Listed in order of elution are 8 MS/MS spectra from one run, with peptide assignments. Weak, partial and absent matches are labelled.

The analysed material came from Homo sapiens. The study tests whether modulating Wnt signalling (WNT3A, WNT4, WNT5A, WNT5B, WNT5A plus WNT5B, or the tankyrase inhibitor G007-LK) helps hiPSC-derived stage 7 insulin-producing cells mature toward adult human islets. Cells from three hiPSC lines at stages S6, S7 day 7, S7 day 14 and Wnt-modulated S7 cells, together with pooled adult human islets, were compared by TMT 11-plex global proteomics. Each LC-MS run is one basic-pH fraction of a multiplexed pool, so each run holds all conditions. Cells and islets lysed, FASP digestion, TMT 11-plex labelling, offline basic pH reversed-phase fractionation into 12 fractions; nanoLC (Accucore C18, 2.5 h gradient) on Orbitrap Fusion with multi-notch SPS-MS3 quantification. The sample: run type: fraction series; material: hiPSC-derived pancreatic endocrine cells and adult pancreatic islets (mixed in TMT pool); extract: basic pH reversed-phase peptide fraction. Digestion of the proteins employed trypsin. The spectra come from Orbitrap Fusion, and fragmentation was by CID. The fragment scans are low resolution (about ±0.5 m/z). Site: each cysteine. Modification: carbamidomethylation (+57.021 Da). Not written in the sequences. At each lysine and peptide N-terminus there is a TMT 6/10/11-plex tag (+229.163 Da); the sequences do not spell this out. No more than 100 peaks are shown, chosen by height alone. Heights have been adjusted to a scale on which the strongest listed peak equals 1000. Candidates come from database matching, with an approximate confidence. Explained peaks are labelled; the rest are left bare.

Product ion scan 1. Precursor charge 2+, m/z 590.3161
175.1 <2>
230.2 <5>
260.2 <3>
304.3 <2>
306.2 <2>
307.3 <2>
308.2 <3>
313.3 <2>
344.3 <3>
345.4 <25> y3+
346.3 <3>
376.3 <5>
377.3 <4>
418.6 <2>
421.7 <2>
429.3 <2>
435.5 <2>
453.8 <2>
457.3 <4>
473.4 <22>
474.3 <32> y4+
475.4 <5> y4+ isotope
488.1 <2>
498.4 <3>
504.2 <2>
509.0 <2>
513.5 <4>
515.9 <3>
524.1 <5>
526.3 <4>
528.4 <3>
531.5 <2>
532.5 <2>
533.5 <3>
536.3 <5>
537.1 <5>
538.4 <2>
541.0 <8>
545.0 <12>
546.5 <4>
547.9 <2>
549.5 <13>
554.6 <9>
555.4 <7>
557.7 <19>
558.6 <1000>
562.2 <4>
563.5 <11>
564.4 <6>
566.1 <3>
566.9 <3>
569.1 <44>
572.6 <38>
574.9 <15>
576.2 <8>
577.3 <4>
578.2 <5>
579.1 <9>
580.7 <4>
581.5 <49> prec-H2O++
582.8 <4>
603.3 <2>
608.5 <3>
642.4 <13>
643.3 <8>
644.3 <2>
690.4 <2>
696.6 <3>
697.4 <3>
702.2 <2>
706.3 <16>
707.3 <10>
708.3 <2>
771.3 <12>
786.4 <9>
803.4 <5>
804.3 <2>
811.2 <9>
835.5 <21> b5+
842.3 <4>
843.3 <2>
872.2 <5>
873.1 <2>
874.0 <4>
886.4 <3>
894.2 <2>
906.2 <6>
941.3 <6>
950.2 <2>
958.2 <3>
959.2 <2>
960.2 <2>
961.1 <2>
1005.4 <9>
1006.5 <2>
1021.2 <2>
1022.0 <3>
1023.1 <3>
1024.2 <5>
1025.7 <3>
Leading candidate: M(+15.99)TVEEAVR
Match probability: 90%
Modifications: oxidation on M1; Organism: Homo sapiens; Precursor neutral mass: 1178.618 Da

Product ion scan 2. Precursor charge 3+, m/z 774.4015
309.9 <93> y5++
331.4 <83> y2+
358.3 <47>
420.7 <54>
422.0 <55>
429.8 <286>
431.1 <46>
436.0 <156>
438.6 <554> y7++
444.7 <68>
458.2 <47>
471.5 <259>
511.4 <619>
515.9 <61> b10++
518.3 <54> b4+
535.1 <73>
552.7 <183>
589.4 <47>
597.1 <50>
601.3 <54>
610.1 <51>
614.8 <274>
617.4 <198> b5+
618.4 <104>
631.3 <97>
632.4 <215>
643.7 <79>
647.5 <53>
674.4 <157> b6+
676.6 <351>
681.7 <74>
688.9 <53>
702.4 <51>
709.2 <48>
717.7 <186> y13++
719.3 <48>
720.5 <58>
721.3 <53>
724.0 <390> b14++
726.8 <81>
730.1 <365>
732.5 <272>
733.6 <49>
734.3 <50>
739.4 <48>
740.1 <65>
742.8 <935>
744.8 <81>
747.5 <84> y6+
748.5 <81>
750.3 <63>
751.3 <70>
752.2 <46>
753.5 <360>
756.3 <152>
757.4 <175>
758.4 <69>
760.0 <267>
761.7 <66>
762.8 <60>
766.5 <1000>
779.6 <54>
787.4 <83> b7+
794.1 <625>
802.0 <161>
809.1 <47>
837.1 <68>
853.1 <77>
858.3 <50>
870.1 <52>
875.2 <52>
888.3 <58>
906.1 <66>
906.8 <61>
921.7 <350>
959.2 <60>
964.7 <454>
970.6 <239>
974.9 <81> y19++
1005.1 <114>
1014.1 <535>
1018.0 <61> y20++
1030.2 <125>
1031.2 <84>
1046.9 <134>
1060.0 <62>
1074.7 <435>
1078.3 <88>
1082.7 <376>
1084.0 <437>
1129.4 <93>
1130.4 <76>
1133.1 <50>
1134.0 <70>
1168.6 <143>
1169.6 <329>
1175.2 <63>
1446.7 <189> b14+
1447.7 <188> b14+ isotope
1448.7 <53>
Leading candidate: GSSGVGLTAAVTTDQETGERR
Match probability: 99%
Modifications: only the fixed ones; Organism: Homo sapiens; Precursor neutral mass: 2320.183 Da

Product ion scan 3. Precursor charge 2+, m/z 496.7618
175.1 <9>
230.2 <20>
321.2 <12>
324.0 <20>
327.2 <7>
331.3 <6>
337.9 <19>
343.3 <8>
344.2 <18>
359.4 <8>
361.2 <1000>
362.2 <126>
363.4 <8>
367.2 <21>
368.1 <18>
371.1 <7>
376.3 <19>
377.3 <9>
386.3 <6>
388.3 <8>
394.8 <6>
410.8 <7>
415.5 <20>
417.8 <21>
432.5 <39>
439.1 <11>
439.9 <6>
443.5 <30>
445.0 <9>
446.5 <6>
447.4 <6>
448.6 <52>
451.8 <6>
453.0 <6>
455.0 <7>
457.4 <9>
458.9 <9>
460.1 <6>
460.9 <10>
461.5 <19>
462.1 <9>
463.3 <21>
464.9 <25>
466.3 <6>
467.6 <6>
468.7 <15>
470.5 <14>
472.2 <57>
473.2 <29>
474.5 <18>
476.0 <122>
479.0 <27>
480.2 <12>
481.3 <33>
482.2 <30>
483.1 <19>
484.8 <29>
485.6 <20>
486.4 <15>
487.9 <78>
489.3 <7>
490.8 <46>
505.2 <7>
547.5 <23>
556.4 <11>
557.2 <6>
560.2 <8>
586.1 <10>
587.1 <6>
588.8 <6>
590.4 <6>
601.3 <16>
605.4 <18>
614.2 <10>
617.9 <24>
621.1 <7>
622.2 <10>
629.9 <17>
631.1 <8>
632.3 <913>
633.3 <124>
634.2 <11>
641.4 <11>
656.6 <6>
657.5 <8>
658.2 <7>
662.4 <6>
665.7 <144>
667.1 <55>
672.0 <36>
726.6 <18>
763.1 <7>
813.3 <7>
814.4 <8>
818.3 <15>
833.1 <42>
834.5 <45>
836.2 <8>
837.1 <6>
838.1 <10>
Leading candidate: none found
Precursor neutral mass: 991.509 Da

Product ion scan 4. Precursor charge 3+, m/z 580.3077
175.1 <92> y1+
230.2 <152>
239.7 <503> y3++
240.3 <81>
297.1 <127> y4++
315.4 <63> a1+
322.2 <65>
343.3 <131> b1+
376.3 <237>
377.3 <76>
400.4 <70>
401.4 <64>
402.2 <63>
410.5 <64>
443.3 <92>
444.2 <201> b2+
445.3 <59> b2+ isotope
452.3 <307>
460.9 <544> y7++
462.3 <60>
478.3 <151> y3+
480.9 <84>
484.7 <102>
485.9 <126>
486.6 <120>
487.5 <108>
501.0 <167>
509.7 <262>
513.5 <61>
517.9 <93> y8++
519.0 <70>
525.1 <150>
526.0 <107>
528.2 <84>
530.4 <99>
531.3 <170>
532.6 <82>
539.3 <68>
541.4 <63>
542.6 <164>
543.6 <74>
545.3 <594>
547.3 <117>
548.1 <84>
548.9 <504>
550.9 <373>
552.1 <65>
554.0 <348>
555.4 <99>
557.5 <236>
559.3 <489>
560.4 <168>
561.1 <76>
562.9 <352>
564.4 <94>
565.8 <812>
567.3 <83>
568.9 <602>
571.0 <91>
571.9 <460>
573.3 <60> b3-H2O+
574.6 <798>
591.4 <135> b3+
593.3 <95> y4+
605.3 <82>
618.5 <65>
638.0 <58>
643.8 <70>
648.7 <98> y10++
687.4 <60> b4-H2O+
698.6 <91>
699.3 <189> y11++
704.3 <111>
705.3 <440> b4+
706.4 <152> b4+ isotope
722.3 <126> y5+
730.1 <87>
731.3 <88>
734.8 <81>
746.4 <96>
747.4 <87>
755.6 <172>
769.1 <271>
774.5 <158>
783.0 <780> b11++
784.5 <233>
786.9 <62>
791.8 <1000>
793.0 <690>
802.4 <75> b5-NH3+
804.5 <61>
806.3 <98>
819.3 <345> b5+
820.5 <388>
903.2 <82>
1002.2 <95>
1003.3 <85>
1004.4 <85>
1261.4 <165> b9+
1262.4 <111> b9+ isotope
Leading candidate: LTFNNPTEDFRR
Match probability: 99%
Modifications: only the fixed ones; Organism: Homo sapiens; Precursor neutral mass: 1737.901 Da

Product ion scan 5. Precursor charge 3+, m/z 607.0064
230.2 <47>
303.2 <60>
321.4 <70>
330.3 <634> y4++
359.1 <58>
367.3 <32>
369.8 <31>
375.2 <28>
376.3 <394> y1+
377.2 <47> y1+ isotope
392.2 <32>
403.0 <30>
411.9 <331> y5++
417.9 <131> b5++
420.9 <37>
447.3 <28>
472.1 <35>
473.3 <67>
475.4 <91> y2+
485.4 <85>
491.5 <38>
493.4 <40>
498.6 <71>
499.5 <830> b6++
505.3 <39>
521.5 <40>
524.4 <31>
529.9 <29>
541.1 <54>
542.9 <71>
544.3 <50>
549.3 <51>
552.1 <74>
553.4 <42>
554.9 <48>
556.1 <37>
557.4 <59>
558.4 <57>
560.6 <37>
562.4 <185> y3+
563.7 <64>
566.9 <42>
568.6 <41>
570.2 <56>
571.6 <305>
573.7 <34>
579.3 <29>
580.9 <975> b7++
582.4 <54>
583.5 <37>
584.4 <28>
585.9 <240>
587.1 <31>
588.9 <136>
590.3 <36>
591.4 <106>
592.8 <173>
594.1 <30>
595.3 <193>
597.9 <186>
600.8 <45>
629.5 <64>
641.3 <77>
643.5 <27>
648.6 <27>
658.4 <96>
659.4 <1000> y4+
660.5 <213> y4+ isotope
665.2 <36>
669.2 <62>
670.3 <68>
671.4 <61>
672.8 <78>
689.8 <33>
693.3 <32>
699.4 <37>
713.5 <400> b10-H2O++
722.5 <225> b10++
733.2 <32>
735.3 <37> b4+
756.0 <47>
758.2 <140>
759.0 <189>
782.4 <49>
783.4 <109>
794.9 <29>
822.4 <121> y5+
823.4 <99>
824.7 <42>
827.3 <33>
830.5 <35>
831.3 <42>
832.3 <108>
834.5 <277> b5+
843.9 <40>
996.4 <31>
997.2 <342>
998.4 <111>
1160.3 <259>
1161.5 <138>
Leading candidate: NYVEVYYPSVK
Match probability: 99%
Modifications: only the fixed ones; Organism: Homo sapiens; Precursor neutral mass: 1817.997 Da

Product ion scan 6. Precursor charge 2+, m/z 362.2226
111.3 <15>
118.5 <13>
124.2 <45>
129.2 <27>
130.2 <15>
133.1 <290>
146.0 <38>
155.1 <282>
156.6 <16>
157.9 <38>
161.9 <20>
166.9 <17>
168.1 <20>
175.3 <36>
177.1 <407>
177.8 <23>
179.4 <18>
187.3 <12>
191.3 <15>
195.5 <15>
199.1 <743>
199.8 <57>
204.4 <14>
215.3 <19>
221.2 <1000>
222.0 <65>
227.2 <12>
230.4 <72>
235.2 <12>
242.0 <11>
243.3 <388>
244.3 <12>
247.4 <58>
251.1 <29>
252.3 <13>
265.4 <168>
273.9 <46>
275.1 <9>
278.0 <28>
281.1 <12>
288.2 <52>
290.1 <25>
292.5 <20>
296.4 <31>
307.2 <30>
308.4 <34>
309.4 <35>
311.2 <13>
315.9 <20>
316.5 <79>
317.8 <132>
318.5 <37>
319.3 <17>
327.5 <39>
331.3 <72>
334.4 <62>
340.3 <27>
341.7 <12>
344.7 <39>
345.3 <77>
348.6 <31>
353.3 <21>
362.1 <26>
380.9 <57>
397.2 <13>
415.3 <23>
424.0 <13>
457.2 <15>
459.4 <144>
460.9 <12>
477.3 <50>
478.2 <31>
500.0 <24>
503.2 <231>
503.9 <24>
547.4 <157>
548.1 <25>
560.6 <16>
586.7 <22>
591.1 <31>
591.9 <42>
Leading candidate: no reliable match
Precursor neutral mass: 722.431 Da

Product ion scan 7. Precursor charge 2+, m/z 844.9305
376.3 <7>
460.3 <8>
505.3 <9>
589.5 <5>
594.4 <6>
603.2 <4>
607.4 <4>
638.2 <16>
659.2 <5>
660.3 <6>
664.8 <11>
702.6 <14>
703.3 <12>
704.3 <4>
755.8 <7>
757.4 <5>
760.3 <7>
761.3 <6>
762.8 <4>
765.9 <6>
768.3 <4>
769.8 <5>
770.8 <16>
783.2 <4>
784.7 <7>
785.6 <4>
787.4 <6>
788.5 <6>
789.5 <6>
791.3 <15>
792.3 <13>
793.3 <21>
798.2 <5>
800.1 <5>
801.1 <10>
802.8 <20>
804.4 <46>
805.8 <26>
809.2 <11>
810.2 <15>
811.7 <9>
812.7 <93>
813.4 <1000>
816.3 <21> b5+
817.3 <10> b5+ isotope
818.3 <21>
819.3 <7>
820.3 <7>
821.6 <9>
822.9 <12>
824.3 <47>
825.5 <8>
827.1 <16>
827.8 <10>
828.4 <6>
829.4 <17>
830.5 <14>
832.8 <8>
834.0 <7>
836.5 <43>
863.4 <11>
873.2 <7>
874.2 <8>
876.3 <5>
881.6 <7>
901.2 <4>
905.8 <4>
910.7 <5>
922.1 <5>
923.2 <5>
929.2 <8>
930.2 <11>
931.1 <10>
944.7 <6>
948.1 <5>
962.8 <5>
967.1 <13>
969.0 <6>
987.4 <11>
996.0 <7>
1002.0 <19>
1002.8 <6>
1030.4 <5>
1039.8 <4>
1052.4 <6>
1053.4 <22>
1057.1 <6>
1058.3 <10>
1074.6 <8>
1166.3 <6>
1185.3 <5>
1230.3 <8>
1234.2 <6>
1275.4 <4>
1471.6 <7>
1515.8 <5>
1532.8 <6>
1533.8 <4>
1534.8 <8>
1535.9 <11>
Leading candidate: TENELLQM(+15.99)FYR
Match probability: 30%
Other contenders: something else (70%)
Precursor neutral mass: 1687.846 Da

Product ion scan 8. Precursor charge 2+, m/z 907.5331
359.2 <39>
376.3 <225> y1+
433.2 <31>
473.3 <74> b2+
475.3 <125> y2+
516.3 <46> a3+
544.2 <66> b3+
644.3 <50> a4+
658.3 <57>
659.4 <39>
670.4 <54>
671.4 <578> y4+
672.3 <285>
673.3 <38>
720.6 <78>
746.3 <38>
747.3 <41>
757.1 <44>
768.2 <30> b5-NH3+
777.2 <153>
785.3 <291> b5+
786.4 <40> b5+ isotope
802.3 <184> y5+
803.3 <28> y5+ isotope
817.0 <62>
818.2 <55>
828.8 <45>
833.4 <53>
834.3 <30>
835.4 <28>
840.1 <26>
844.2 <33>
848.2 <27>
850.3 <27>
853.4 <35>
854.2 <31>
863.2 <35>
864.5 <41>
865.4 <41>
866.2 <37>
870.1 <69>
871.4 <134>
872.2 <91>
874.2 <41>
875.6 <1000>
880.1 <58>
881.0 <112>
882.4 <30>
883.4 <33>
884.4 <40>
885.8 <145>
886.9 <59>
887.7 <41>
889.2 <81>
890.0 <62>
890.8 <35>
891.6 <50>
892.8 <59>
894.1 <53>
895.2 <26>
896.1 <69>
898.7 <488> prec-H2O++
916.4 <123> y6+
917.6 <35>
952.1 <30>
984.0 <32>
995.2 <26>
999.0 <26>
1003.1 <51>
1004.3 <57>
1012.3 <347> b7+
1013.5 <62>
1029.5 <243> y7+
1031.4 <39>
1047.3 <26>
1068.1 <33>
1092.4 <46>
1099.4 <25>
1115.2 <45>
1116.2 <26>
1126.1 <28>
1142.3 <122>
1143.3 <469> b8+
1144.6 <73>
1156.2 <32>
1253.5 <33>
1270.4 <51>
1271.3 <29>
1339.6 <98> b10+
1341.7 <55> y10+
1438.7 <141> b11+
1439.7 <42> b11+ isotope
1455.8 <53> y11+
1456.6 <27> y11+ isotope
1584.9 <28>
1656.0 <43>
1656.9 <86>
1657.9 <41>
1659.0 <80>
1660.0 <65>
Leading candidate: ENAQLLNMPVVK
Match probability: 99%
Modifications: only the fixed ones; Organism: Homo sapiens; Precursor neutral mass: 1813.052 Da